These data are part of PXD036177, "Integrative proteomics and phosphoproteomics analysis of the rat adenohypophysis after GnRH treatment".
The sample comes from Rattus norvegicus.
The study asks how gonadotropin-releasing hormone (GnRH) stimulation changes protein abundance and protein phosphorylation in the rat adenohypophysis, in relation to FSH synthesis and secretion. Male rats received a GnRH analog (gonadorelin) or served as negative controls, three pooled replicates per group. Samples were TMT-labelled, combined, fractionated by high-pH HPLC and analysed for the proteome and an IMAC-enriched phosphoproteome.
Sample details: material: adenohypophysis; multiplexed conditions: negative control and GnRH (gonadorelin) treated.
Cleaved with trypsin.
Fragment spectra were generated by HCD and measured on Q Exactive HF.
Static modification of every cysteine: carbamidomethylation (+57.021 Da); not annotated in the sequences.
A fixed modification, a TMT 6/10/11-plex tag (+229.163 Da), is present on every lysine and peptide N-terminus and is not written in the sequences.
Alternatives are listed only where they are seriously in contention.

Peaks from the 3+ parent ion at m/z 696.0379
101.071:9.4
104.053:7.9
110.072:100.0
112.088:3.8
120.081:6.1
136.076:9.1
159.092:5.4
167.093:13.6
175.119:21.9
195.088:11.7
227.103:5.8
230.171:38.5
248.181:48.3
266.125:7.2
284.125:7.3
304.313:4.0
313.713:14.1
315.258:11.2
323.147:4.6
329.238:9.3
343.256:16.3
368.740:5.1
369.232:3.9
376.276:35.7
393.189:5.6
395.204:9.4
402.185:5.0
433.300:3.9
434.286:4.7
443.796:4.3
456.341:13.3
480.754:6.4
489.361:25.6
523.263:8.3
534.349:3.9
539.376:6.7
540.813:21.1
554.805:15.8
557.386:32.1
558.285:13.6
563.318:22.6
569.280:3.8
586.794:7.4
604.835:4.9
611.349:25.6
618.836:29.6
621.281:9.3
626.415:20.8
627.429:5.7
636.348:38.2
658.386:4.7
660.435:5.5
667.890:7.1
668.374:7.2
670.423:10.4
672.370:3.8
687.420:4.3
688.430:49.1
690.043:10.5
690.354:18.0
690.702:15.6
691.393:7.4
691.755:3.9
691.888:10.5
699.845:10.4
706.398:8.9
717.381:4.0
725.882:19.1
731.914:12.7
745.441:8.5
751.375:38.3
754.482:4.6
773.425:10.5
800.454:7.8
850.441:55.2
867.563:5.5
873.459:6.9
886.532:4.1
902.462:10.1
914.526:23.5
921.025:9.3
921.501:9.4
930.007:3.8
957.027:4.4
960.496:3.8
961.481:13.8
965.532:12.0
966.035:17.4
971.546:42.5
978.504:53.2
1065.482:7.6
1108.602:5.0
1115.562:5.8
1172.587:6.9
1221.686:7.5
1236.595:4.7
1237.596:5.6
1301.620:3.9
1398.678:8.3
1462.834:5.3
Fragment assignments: 175.119: y(1) +R, 395.204: y(3) +GY, 523.263: y(4) +Q, 636.348: y(5) +L, 751.375: y(6) +D, 850.441: y(7) +V, 978.504: y(8) +Q, 1115.562: y(9) +H, 558.285: y(9)++, 1172.587: y(10) +G, 586.794: y(10)++, 1301.620: y(11) +E, 1398.678: y(12) +P, 699.845: y(12)++, 343.256: b(1) +I, 456.341: b(2) +L, 557.386: b(3) +T, 688.430: b(4) +M, 914.526: b(6) +PE, 971.546: b(7) +G, 1108.602: b(8) +H, 554.805: b(8)++, 618.836: b(9)++ +Q, 668.374: b(10)++ +V, 725.882: b(11)++ +D, 960.496: y(8)-H2O, 961.481: y(8)-NH3, 480.754: y(8)-H2O++, 539.376: b(3)-H2O, 670.423: b(4)-H2O, 773.425: b(12)-H2O++, 315.258: a(1), 660.435: a(4), 886.532: a(6), 690.043: precursor-H2O+++, 690.354: precursor-NH3+++, 167.093: int(GH-CO), 195.088: int(GH), 227.103: int(PE), 266.125: int(HQ), 284.125: int(PEG), 323.147: int(GHQ), 101.071: imm Q, 104.053: imm M, 110.072: imm H, 112.088: imm R-NH3, 136.076: imm Y, 230.171: tag ion
Match: ILTMPEGHQVDLQGYR
ID confidence: near certain
Not ruled out: n/a
Molecular formula: C89[13C]4H149N24[15N]O27S | Backbone bonds with an ion: 14 of 15 | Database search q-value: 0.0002 | Source protein: ATP-binding cassette sub-family A member 2 (Abca2, Q9ESR9) | Species: Rattus norvegicus | Measured neutral mass: 2085.092 Da | Order taken from the database: G14-Y15